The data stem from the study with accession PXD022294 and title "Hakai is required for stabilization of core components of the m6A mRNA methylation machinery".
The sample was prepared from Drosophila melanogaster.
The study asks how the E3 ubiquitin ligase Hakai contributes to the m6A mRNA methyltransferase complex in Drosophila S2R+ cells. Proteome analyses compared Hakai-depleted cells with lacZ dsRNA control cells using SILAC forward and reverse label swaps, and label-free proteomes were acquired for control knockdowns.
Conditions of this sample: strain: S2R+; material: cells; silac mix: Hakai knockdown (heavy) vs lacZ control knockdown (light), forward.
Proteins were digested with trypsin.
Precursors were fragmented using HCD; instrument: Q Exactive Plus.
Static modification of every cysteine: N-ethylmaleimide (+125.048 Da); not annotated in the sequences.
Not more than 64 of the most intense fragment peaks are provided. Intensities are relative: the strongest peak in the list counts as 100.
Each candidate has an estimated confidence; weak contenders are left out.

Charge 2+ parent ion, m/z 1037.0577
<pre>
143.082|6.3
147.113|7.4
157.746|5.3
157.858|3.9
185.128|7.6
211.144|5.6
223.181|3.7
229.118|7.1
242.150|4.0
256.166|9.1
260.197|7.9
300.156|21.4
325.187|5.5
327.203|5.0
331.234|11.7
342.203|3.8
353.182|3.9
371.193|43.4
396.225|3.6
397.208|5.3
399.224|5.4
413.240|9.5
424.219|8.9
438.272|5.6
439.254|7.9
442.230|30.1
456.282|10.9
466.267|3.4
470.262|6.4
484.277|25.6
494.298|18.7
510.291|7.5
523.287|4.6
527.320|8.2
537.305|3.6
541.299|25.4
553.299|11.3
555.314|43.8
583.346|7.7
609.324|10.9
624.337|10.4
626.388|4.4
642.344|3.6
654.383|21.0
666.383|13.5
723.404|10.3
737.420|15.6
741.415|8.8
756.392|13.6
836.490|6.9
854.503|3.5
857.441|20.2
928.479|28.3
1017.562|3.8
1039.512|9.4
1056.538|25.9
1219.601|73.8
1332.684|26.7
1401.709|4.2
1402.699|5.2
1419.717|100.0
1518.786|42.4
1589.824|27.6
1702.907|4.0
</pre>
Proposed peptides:
1. AALDLAVSLYQATFDYAIK [90%]
Modifications: none
Calculated monoisotopic mass: 2072.0830 Da
Mass error: +8.6 ppm
Cleavages seen: 17 of 18
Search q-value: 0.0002
Organism: Drosophila melanogaster
Fragment matches:
| m/z | ion |
|---|---|
| 143.08 | b2 |
| 147.11 | y1 |
| 185.13 | internal AL |
| 229.12 | internal LD |
| 256.17 | b3 |
| 260.20 | y2 |
| 300.16 | internal ALD |
| 331.23 | y3 |
| 342.20 | internal LDL |
| 353.18 | b4-18 |
| 371.19 | b4 |
| 399.22 | internal DLAV |
| 413.24 | internal ALDL |
| 456.28 | a5 |
| 466.27 | b5-18 |
| 484.28 | b5 |
| 494.30 | y4 |
| 527.32 | a6 |
| 537.31 | b6-18 |
| 555.31 | b6 |
| 609.32 | y5 |
| 626.39 | a7 |
| 654.38 | b7 |
| 723.40 | b8-18 |
| 741.42 | b8 |
| 756.39 | y6 |
| 836.49 | b9-18 |
| 854.50 | b9 |
| 857.44 | y7 |
| 928.48 | y8 |
| 1017.56 | b10 |
| 1039.51 | y9-17 |
| 1056.54 | y9 |
| 1219.60 | y10 |
| 1332.68 | y11 |
| 1401.71 | y12-18 |
| 1402.70 | y12-17 |
| 1419.72 | y12 |
| 1518.79 | y13 |
| 1589.82 | y14 |
| 1702.91 | y15 |